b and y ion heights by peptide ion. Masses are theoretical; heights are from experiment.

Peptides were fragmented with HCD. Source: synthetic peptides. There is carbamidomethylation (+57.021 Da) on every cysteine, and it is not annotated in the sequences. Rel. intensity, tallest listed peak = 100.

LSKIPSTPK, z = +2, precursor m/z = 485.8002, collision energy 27
(147.113,2%) <y1>,
(201.123,10%) <b2>,
(244.166,18%) <y2>,
(329.218,20%) <b3>,
(345.213,2%) <y3>,
(385.742,36%) <y7^2+>,
(429.258,40%) <y8^2+>,
(432.245,2%) <y4>,
(442.302,39%) <b4>,
(529.298,100%) <y5>,
(642.382,40%) <y6>,
(727.435,7%) <b7>,
(770.477,22%) <y7>,
(857.509,17%) <y8>

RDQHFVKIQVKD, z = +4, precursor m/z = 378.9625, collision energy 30
(134.045,24%) <y1>,
(262.140,28%) <y2>,
(269.130,26%) <b4^2+>,
(272.135,100%) <b2>,
(301.679,2%) <y5^2+>,
(342.194,2%) <b8^3+>,
(342.664,34%) <b5^2+>,
(361.208,17%) <y3>,
(365.727,11%) <y6^2+>,
(371.885,9%) <y9^3+>,
(384.881,2%) <b9^3+>,
(392.198,19%) <b6^2+>,
(400.194,54%) <b3>,
(414.572,3%) <y10^3+>,
(415.261,10%) <y7^2+>,
(417.903,2%) <b10^3+>,
(456.246,7%) <b7^2+>,
(488.795,12%) <y8^2+>,
(512.788,7%) <b8^2+>,
(537.253,43%) <b4>,
(576.817,6%) <b9^2+>,
(602.351,11%) <y5>,
(626.352,3%) <b10^2+>,
(684.321,9%) <b5>,
(730.446,14%) <y6>,
(783.390,14%) <b6>,
(829.514,3%) <y7>,
(911.485,2%) <b7>

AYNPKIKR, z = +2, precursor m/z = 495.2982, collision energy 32
(175.119,27%) <y1>,
(235.108,31%) <b2>,
(303.214,10%) <y2>,
(321.227,35%) <y5^2+>,
(349.151,6%) <b3>,
(378.248,35%) <y6^2+>,
(416.298,12%) <y3>,
(459.780,19%) <y7^2+>,
(544.393,9%) <y4>,
(641.446,100%) <y5>,
(755.489,44%) <y6>

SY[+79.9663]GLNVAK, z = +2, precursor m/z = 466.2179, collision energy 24
(147.113,22%) <y1>,
(218.150,30%) <y2>,
(317.218,10%) <y3>,
(331.069,51%) <b2>,
(388.090,13%) <b3>,
(422.702,1%) <y7^2+>,
(431.261,19%) <y4>,
(501.174,8%) <b4>,
(544.345,6%) <y5>,
(601.367,100%) <y6>,
(615.217,12%) <b5>,
(714.286,15%) <b6>,
(785.323,6%) <b7>,
(844.396,21%) <y7>